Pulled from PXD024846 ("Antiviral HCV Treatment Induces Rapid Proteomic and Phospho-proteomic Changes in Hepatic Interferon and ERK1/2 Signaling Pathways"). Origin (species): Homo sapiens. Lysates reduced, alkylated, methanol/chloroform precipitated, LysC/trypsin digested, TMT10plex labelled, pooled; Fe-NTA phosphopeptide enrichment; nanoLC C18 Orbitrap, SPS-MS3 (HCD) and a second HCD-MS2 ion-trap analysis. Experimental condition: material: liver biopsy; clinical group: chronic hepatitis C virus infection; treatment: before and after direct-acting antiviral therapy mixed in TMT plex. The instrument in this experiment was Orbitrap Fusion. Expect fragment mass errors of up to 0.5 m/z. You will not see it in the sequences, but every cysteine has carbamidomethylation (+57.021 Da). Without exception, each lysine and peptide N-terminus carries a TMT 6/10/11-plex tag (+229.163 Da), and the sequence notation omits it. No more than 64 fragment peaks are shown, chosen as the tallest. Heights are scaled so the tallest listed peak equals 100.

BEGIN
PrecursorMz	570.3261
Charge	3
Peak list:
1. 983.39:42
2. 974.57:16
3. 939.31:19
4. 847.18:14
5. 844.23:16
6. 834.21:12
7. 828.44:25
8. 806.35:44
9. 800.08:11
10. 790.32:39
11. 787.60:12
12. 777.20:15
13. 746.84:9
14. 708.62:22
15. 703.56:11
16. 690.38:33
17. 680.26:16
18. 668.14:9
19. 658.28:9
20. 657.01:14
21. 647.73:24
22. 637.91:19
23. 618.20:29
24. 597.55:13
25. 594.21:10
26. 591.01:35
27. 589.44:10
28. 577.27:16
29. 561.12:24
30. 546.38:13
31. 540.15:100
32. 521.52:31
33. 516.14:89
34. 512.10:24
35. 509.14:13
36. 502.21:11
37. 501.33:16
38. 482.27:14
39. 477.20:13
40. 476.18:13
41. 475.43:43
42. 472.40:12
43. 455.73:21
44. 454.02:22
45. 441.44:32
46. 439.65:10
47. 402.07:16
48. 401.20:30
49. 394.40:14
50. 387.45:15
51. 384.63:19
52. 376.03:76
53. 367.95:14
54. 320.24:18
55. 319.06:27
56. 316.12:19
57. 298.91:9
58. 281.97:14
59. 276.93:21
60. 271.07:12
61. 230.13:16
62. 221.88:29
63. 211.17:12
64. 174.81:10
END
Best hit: AAS[+79.9663]VPALSDLVK, probability 99%
PTMs: phosphorylation on S3
Intensity explained: 28%
Bonds covered: 6 of 11
From protein: SH3 and multiple ankyrin repeat domains protein 2 (SHANK2, Q9UPX8)
Residues: 1428-1439
Observed mass: 1707.956 Da
Interpreted peaks: b4-98 at 540.15, y1 at 376.03, b6 at 806.35, y2 at 475.43, y5 at 790.32, b11-98(2+) or b10(2+) at 618.20, b9-98(2+) at 512.10, b9(2+) at 561.12, y7 at 974.57